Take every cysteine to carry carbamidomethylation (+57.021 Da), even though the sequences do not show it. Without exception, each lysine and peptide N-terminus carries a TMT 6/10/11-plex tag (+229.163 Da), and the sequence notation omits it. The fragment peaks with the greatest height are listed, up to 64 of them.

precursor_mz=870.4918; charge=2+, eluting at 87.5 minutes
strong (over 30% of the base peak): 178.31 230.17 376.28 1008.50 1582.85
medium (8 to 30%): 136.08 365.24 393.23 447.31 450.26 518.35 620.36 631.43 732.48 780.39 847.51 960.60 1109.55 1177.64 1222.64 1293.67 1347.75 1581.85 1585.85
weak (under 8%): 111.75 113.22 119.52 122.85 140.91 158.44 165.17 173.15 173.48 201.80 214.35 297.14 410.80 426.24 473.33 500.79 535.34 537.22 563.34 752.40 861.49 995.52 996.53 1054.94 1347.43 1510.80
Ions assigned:
136.08: Imm-Y
230.17: whole tag
365.24: a(1)
376.28: y(1)
393.23: b(1)
447.31: y(2)
450.26: b(2)
518.35: y(3)
535.34: a(3)
563.34: b(3)
620.36: b(4)
631.43: y(4)
732.48: y(5)
752.40: a(5)
780.39: b(5)
847.51: y(6)
861.49: prec-H2O^2
960.60: y(7)
1008.50: b(7)
1109.55: b(8)
1177.64: y(9)
1222.64: b(9)
1293.67: b(10)
1347.75: y(11)
Candidate: YGLGCLDTLAAK, probability 0.99
Modified residues: only the fixed ones | Molecular formula: C72[13C]8H132N16[15N]2O22S | Calculated monoisotopic mass: 1738.9693 Da | Precursor error: -0.2 ppm | Intensity explained: 59%

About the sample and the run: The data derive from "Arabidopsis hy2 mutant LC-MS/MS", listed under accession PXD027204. Sample: Arabidopsis thaliana. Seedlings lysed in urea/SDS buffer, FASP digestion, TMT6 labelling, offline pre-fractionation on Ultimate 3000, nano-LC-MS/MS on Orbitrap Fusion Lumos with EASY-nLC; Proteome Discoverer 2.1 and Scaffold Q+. Recorded for this sample: strain: Col-4; material: seedlings; genotype: wild type; medium: half-strength Murashige and Skoog, 1% sucrose, agar; fraction: 5. Proteolysis: trypsin. Precursors were fragmented using HCD; instrument: Orbitrap Fusion Lumos.